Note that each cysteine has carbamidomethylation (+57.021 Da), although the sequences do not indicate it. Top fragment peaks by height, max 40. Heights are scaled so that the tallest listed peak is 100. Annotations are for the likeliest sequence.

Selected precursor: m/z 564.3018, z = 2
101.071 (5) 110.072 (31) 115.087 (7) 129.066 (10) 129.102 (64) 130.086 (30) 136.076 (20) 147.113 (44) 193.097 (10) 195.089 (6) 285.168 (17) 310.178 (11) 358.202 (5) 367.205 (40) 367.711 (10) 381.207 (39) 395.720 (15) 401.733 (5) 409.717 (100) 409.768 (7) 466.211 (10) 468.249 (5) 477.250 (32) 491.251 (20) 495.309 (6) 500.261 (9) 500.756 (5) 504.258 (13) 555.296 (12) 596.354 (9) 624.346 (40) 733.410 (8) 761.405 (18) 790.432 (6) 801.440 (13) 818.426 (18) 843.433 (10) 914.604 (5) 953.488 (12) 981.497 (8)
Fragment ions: 147.113 y1 +K; 310.178 y2 +Y; 367.205 y3 +G; 504.258 y4 +H; 843.433 y7 +PIE; 129.066 b2 +GA; 285.168 b3 +R; 495.309 b5 +PI; 624.346 b6 +E; 761.405 b7 +H; 381.207 b7 2+; 818.426 b8 +G; 409.717 b8 2+; 981.497 b9 +Y; 491.251 b9 2+; 129.102 y1-H2O; 130.086 y1-NH3; 101.071 a2; 596.354 a6; 733.410 a7; 790.432 a8; 555.296 prec-H2O 2+; 195.089 int(HG); 477.250 int(PIEH); 110.072 imm. H; 136.076 imm. Y
Interpretation: GARPIEHGYK 99%
Mods: none
Chemical formula: C50H78N16O14
Calculated mass: 1126.5883 Da
Precursor error: +0.6 ppm
Protein: Fibrinogen alpha chain isoform X1 (fga, A0A1S3SBW9)
Measured neutral mass: 1126.589 Da
Order not fixed by the main ion series: G1-A2, P4-I5

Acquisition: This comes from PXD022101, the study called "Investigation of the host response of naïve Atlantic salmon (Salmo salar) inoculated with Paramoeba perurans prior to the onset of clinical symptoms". Sample source (organism): Salmo salar. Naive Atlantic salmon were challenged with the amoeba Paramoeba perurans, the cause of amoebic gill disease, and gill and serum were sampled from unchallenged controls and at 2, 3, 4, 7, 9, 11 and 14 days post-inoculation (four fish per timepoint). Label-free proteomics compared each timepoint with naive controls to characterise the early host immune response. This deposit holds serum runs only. Sample details: material: blood serum. The protein sample was treated with trypsin for digestion. The instrument was Q Exactive, and the fragmentation method was HCD.